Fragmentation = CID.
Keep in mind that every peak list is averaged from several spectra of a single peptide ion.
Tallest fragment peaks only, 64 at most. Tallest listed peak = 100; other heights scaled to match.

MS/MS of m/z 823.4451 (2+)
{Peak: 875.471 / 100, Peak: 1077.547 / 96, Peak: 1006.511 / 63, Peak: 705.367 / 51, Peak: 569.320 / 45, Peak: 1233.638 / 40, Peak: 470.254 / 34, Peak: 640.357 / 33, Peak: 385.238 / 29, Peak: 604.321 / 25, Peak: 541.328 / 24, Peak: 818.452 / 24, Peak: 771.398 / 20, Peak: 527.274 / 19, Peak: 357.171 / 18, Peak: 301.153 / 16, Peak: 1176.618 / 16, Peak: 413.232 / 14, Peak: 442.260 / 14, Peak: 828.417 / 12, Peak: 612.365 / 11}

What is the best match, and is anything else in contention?
LADIGVAMGITGTEVAK, very strong, 99%

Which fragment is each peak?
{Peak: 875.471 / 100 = y9, Peak: 1077.547 / 96 = y11, Peak: 1006.511 / 63 = y10, Peak: 705.367 / 51 = y7, Peak: 569.320 / 45 = b6, Peak: 1233.638 / 40 = y13, Peak: 470.254 / 34 = b5, Peak: 640.357 / 33 = b7, Peak: 385.238 / 29 = a4, Peak: 604.321 / 25 = y6, Peak: 541.328 / 24 = a6, Peak: 818.452 / 24 = y8, Peak: 771.398 / 20 = b8, Peak: 527.274 / 19 = unknown, Peak: 357.171 / 18 = int. ADIG, Peak: 301.153 / 16 = unknown, Peak: 1176.618 / 16 = y12, Peak: 413.232 / 14 = b4, Peak: 442.260 / 14 = a5, Peak: 828.417 / 12 = b9, Peak: 612.365 / 11 = a7}